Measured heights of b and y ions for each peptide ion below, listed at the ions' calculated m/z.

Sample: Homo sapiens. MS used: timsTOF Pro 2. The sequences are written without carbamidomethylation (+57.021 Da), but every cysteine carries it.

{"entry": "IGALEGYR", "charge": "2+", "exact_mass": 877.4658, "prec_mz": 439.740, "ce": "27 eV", "mz_values": [395.204, 524.246, 541.298, 637.330, 708.367, 765.389], "intensity_values": [100, 60, 94, 16, 58, 72], "assignment": ["y3", "y4", "b6", "y5", "y6", "y7"]}

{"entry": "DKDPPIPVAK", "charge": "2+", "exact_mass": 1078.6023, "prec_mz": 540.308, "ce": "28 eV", "mz_values": [218.150, 359.156, 414.271, 527.355, 624.408, 666.346, 721.461, 836.488, 862.467, 933.504, 964.583], "intensity_values": [54, 63, 56, 22, 83, 54, 100, 35, 57, 57, 28], "assignment": ["y2", "b3", "y4", "y5", "y6", "b6", "y7", "y8", "b8", "b9", "y9"]}

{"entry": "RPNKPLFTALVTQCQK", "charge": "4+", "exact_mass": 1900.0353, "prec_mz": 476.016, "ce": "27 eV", "mz_values": [368.204, 427.256, 435.202, 477.780, 496.299, 513.298, 563.261, 569.840, 619.374, 664.308, 706.436, 763.377, 1025.589, 1138.673], "intensity_values": [68, 98, 65, 59, 41, 76, 88, 100, 28, 72, 45, 43, 29, 14], "assignment": ["b3", "b7^2", "y3", "b8^2", "b4", "b9^2", "y4", "b10^2", "b11^2", "y5", "b6", "y6", "b9", "b10"]}

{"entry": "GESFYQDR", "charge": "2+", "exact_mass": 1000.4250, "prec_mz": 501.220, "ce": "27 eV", "mz_values": [274.103, 290.146, 418.204, 581.268, 712.294, 728.336, 815.368], "intensity_values": [72, 73, 88, 80, 78, 100, 95], "assignment": ["b3", "y2", "y3", "y4", "b6", "y5", "y6"]}

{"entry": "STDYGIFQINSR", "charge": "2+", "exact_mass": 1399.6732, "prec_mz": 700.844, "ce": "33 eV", "mz_values": [304.114, 376.194, 467.177, 489.278, 524.199, 617.337, 637.283, 764.405, 784.351, 877.489, 934.510, 1025.494, 1097.574, 1139.537, 1212.601], "intensity_values": [57, 33, 26, 35, 36, 38, 38, 100, 23, 33, 52, 28, 22, 20, 5], "assignment": ["b3", "y3", "b4", "y4", "b5", "y5", "b6", "y6", "b7", "y7", "y8", "b9", "y9", "b10", "y10"]}